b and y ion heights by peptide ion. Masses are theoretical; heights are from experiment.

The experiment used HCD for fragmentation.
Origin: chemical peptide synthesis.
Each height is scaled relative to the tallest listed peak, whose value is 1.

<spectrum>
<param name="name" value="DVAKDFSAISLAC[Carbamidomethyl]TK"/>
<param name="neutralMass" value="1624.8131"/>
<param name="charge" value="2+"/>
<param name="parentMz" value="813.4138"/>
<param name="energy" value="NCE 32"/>
<mz>147.113 215.103 248.160 286.140 408.191 414.235 479.228 529.262 592.312 670.848 679.344 706.366 863.466 947.483 950.498 1097.566 1212.593 1340.688</mz>
<intensity>0.49 0.82 0.33 0.31 0.71 0.21 0.43 0.35 0.38 0.65 1.00 0.28 0.31 0.37 0.68 0.53 1.00 0.29</intensity>
<label>"y1" "b2" "y2" "b3" "y3" "b4" "y4" "b5" "y5" "y12(2+)" "y6" "y13(2+)" "y8" "b9" "y9" "y10" "y11" "y12"</label>
</spectrum>

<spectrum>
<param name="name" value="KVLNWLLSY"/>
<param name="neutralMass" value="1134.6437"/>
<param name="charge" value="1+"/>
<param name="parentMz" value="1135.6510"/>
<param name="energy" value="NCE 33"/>
<mz>269.113 341.255 455.298 641.377 754.461 867.545 954.577</mz>
<intensity>0.12 0.49 0.30 1.00 0.81 0.47 0.13</intensity>
<label>"y2" "b3" "b4" "b5" "b6" "b7" "b8"</label>
</spectrum>

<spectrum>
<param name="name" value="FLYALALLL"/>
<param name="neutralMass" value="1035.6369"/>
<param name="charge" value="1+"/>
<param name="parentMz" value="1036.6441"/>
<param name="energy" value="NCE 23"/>
<mz>424.223 495.260 608.344 679.381 792.465 905.549</mz>
<intensity>0.02 0.08 0.15 0.67 1.00 0.61</intensity>
<label>"b3" "b4" "b5" "b6" "b7" "b8"</label>
</spectrum>

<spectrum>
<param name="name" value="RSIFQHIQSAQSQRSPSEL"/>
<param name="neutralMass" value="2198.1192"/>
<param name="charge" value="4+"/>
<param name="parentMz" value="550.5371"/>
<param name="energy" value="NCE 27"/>
<mz>132.102 261.145 385.209 441.751 504.293 505.780 523.266 532.261 549.296 556.629 584.815 585.640 632.352 647.001 648.844 681.680 688.362 690.016 769.410</mz>
<intensity>0.68 0.04 0.21 0.16 0.04 0.17 0.10 0.04 0.12 0.07 0.10 0.20 0.13 0.48 0.11 0.06 0.08 1.00 0.13</intensity>
<label>"y1" "y2" "b6(2+)" "b7(2+)" "b4" "b8(2+)" "y14(3+)" "y5" "b9(2+)" "b14(3+)" "b10(2+)" "b15(3+)" "b5" "b17(3+)" "b11(2+)" "y18(3+)" "y6" "b18(3+)" "b6"</label>
</spectrum>

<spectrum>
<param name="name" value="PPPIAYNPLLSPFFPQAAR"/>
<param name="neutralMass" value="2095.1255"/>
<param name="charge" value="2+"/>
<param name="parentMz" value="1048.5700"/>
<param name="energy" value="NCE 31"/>
<mz>175.119 195.113 405.250 445.252 476.287 542.305 639.350 689.373 753.393 836.441 933.494 951.517 963.530 1000.044 1020.526 1076.614 1133.610 1163.646 1246.694 1343.747 1457.790 1554.836 1620.853 1691.890 1902.027</mz>
<intensity>0.07 0.11 0.14 0.06 0.21 0.31 0.24 0.06 0.11 0.04 0.29 0.13 0.05 1.00 0.33 0.08 0.11 0.05 0.06 0.65 0.24 0.04 0.12 0.07 0.08</intensity>
<label>"y1" "b2" "b4" "y4" "b5" "y5" "b6" "y6" "b7" "y7" "y8" "y17(2+)" "b9" "y18(2+)" "y9" "b10" "y10" "b11" "y11" "y12" "y13" "b14" "y14" "y15" "y17"</label>
</spectrum>

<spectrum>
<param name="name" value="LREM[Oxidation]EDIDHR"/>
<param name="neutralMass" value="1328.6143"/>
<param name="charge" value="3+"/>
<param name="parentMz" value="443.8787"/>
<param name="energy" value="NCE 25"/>
<mz>156.593 175.119 200.121 214.106 270.192 270.648 273.639 312.178 328.162 338.160 392.683 395.674 399.235 427.205 452.216 466.201 509.729 530.722 540.289 546.270 578.259 608.772 655.316 675.313 784.358 790.340 903.424 1018.451</mz>
<intensity>0.22 0.13 0.01 0.13 0.09 0.43 0.08 0.97 0.17 0.14 0.03 0.53 0.09 1.00 0.03 0.02 0.02 0.02 0.40 0.19 0.03 0.08 0.21 0.19 0.04 0.62 0.03 0.06</intensity>
<label>"y2(2+)" "y1" "b3(2+)" "y3(2+)" "b2" "y4(2+)" "b4(2+)" "y2" "y5(2+)" "b5(2+)" "y6(2+)" "b6(2+)" "b3" "y3" "b7(2+)" "y7(2+)" "b8(2+)" "y8(2+)" "y4" "b4" "b9(2+)" "y9(2+)" "y5" "b5" "y6" "b6" "b7" "b8"</label>
</spectrum>